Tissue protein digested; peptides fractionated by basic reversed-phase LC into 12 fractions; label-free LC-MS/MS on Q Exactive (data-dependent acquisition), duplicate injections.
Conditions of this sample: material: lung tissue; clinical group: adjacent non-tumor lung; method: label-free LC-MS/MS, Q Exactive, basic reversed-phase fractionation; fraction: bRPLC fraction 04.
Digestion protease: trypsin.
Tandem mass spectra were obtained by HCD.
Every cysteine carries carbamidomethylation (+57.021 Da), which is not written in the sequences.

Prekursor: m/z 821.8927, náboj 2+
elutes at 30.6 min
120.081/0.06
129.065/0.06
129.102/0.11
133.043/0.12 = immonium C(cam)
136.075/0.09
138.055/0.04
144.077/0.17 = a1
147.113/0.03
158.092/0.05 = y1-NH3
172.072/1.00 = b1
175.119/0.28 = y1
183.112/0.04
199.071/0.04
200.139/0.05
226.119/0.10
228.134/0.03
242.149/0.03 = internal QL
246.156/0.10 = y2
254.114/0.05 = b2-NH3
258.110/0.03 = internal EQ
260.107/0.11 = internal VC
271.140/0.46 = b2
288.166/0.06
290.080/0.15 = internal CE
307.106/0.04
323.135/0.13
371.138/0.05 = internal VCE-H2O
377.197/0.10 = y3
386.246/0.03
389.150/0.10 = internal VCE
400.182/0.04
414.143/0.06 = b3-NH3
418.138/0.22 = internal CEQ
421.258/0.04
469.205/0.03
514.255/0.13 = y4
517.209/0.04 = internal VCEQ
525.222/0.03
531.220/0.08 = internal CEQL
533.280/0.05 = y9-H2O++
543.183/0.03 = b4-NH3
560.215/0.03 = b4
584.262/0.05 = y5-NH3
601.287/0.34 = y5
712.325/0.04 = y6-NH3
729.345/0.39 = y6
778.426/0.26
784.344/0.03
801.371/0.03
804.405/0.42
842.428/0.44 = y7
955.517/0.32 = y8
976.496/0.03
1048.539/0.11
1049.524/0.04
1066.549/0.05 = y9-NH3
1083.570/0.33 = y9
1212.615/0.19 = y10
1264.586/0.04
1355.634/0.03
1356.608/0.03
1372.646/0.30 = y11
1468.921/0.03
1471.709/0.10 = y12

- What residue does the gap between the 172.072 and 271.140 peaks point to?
  A gap of 99.068 fits valine (V), residue mass 99.068.

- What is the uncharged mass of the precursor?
  1641.771 Da, where the mass equals 2 times (m/z − 1.00728).

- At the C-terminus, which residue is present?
  Arginine, i.e. R.

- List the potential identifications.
  (carb)-QVCEQLIQSHMAR (prob. 99%)

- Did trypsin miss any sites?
  Missed cleavages: none.

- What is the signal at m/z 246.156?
  What appears at m/z 246.156 is y2, namely the last 2 residues (AR), charge 1+.

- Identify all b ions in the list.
  b1, b2 and b4.